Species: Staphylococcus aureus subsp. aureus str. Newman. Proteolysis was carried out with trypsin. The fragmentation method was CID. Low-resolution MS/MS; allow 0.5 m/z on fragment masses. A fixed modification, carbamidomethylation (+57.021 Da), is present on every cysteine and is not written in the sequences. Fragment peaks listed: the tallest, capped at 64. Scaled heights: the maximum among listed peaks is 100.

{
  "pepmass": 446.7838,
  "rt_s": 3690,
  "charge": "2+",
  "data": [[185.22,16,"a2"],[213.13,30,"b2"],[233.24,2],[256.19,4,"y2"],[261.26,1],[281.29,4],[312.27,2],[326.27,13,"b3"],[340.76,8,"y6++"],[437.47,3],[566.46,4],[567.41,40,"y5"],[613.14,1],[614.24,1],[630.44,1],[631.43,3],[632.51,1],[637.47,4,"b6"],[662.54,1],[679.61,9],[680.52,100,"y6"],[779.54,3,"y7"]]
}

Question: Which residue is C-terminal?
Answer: K = lysine.

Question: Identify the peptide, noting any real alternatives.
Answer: IVLPVDTK[+8.0142], confident

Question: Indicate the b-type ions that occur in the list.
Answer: b2, b3 and b6.

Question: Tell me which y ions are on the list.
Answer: y2, y5, y6 and y7.

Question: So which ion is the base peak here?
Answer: m/z 680.52 is labelled y6, which refers to the last 6 residues (LPVDTK), charge 1+.

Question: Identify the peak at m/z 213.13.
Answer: m/z 213.13: b2, the first 2 residues (IV), charge 1+.